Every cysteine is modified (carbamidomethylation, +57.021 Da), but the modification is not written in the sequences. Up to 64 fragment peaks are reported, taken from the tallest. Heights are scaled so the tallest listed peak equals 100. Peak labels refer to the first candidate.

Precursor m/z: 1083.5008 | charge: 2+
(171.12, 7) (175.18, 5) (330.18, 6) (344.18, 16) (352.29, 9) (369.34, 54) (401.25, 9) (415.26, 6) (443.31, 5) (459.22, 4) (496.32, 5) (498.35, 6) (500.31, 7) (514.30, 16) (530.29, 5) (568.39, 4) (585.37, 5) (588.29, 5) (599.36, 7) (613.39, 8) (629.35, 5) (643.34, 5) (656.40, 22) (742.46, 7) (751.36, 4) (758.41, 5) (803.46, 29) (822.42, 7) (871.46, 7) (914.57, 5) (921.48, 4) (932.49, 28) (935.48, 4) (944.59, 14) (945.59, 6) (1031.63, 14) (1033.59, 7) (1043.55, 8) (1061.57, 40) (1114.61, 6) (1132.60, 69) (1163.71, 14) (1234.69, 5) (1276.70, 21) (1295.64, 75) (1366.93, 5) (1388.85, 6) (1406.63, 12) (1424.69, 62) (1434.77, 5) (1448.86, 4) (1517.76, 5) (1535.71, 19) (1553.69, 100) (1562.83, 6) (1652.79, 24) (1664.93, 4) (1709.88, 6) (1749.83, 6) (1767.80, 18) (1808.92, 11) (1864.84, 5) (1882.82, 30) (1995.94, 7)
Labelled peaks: y1 at 175.18, y3 at 369.34, y4 at 498.35, y5 at 599.36, y6 at 656.40, y7 at 803.46, y8 at 932.49, y9 at 1061.57, y10 at 1132.60, y11 at 1295.64, y12 at 1424.69, y13 at 1553.69, y14 at 1652.79, y15 at 1767.80, y16 at 1882.82, y17 at 1995.94, b2 at 171.12, b5 at 514.30, b6 at 613.39, b7 at 742.46, b8 at 871.46, b11 at 1234.69, y3-NH3 at 352.29, y8-H2O at 914.57, y9-H2O at 1043.55, y10-H2O at 1114.61, y12-H2O at 1406.63, y13-H2O at 1535.71, y15-H2O at 1749.83, y16-H2O at 1864.84, b5-H2O at 496.32, a6 at 585.37
Best match: AVIDDVEEYAEEFGTEPPR
Probability correct: 99%
Competing matches: -
PTMs: none
Monoisotopic mass: 2164.9801 Da
Matched intensity: 76%
Precursor neutral mass: 2164.987 Da

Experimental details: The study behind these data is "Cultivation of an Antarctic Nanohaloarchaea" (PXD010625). Sample details: run type: fraction series; organism: Candidatus Nanohaloarchaeum antarcticus with Halorubrum lacusprofundi (enrichment co-culture); material: cells (whole cell protein extract); extract: SDS-PAGE gel slice, in-gel trypsin digest; fraction: gel slice below 52 kDa. Proteins were proteolysed with trypsin. MS/MS acquired on Orbitrap Fusion Lumos. Fragments were measured at unit resolution, so match them within 0.5 m/z.